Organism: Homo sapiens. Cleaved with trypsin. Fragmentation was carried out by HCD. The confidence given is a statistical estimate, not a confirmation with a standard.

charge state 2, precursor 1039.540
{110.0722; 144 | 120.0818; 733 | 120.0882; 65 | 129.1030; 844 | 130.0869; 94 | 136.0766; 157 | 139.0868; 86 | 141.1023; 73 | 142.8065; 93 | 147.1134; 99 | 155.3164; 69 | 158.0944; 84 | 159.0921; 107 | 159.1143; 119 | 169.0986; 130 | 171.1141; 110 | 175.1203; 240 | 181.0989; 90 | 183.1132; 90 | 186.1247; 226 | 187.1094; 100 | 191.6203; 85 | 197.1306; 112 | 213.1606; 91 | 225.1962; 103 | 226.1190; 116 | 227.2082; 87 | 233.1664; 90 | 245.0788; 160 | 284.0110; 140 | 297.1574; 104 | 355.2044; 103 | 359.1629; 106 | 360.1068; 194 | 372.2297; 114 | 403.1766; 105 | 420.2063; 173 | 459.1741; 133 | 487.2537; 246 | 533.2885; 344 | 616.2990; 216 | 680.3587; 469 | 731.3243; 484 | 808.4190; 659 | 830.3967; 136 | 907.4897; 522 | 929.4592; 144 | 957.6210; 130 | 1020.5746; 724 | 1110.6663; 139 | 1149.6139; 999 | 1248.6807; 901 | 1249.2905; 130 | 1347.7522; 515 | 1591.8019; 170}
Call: KGSVDEDVVELVQFLNMR
Posterior probability: 0.99
Share of listed intensity explained: 73% | Cleavages seen: 14 of 17 | Protein: tRNA wybutosine-synthesizing protein 3 homolog (TYW3, Q6IPR3) | Taxon: Homo sapiens | Measured neutral mass: 2077.065 Da
Assignments:
{110.0722; 144 unknown | 120.0818; 733 immonium F | 120.0882; 65 unknown | 129.1030; 844 unknown | 130.0869; 94 unknown | 136.0766; 157 unknown | 139.0868; 86 unknown | 141.1023; 73 unknown | 142.8065; 93 unknown | 147.1134; 99 unknown | 155.3164; 69 unknown | 158.0944; 84 y1-NH3 | 159.0921; 107 unknown | 159.1143; 119 internal SV-CO | 169.0986; 130 b2-NH3 | 171.1141; 110 unknown | 175.1203; 240 y1 | 181.0989; 90 unknown | 183.1132; 90 unknown | 186.1247; 226 b2 | 187.1094; 100 internal SV | 191.6203; 85 unknown | 197.1306; 112 unknown | 213.1606; 91 internal LV | 225.1962; 103 unknown | 226.1190; 116 unknown | 227.2082; 87 unknown | 233.1664; 90 unknown | 245.0788; 160 internal DE | 284.0110; 140 unknown | 297.1574; 104 unknown | 355.2044; 103 b4-NH3 | 359.1629; 106 unknown | 360.1068; 194 internal DED | 372.2297; 114 b4 | 403.1766; 105 y3-NH3 | 420.2063; 173 y3 | 459.1741; 133 internal VDED | 487.2537; 246 b5 | 533.2885; 344 y4 | 616.2990; 216 b6 | 680.3587; 469 y5 | 731.3243; 484 b7 | 808.4190; 659 y6 | 830.3967; 136 b8 | 907.4897; 522 y7 | 929.4592; 144 b9 | 957.6210; 130 unknown | 1020.5746; 724 y8 | 1110.6663; 139 unknown | 1149.6139; 999 y9 | 1248.6807; 901 y10 | 1249.2905; 130 unknown | 1347.7522; 515 y11 | 1591.8019; 170 y13}